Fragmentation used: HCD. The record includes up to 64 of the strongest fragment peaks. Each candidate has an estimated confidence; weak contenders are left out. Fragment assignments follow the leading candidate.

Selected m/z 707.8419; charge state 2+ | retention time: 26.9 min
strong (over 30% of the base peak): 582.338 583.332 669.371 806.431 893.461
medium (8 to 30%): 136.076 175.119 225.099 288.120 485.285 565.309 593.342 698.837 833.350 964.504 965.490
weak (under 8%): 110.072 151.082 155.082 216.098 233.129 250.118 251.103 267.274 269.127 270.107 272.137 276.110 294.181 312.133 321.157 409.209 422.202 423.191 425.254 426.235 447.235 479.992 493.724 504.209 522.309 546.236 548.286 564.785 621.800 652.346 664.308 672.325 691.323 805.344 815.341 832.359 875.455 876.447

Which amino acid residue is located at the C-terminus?
R = arginine.

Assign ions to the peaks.
y1	175.119
y4	485.285
y5	582.338
y6	669.371
y7	806.431
y8	893.461
y8(2+)	447.235
y9	964.504
y11(2+)	621.800
y12(2+)	672.325
b3	288.120
b8	833.350
y2-NH3	272.137
y5-NH3	565.309
y6-NH3	652.346
y8-H2O	875.455
b2-H2O	155.082
b3-H2O	270.107
b5-H2O	504.209
b8-H2O	815.341
p-H2O(2+)	698.837
int SH	225.099
int PPV	294.181
int SHS	312.133
Imm-H	110.072
Imm-Y	136.076

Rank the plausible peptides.
ATN(+0.98)YASHSPPVNR
Confidence: high

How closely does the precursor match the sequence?
The m/z should be 707.8391 in theory, so the error is +3.9 ppm.

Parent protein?
AMSH-like protease (STAMBPL1, Q96FJ0), residues 235 to 247.